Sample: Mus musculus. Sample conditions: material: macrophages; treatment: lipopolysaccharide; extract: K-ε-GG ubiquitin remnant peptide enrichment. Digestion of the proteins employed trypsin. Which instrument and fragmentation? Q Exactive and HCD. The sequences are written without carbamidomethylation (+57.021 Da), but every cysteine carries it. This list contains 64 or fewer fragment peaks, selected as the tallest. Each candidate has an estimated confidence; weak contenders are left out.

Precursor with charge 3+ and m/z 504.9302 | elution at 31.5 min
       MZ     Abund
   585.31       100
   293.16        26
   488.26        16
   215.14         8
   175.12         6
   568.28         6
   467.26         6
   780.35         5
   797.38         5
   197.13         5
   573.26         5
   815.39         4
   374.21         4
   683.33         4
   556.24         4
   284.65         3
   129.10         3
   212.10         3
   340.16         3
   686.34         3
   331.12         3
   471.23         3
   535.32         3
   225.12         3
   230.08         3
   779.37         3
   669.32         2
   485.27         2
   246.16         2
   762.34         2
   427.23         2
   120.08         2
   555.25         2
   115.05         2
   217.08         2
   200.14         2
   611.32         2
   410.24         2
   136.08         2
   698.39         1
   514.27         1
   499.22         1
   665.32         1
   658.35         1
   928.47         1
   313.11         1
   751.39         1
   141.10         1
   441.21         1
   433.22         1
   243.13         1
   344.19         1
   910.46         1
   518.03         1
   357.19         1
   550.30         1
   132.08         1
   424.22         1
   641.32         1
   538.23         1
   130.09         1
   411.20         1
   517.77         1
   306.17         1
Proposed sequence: ELK(gg)TDNLPNQAR (confident, 99%)
Mods: a diglycine remnant of ubiquitin on K3; Precursor mass error: -0.3 ppm; Explained intensity: 78%; Backbone bonds with an ion: 8 of 11; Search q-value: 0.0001; Protein match: Polypyrimidine tract-binding protein 3 (Ptbp3, Q8BHD7); Measured neutral mass: 1511.769 Da; Residues whose order the peaks leave open: E1-L2, T4-N6
Peak identities: 585.31 is y(5)+ | 293.16 is y(5)++ | 488.26 is y(4)+ | 215.14 is a(2)+ | 175.12 is y(1)+ | 568.28 is y(5)-NH3+ | 467.26 is b(3)-H2O+ | 797.38 is b(6)-H2O+ | 573.26 is internal K(gg)TDN | 815.39 is b(6)+ | 374.21 is y(3)+ | 683.33 is b(5)-H2O+ | 284.65 is y(5)-NH3++ | 212.10 is internal PN | 340.16 is internal PNQ | 331.12 is internal TDN | 471.23 is y(4)-NH3+ | 225.12 is b(2)-H2O+ | 230.08 is internal DN | 485.27 is b(3)+ | 246.16 is y(2)+ | 217.08 is internal TD | 698.39 is y(6)+ | 928.47 is b(7)+ | 313.11 is internal TDN-H2O | 243.13 is b(2)+ | 344.19 is internal K(gg)T | 910.46 is b(7)-H2O+ | 357.19 is y(3)-NH3+ | 424.22 is y(10)+++ | 411.20 is internal PNQA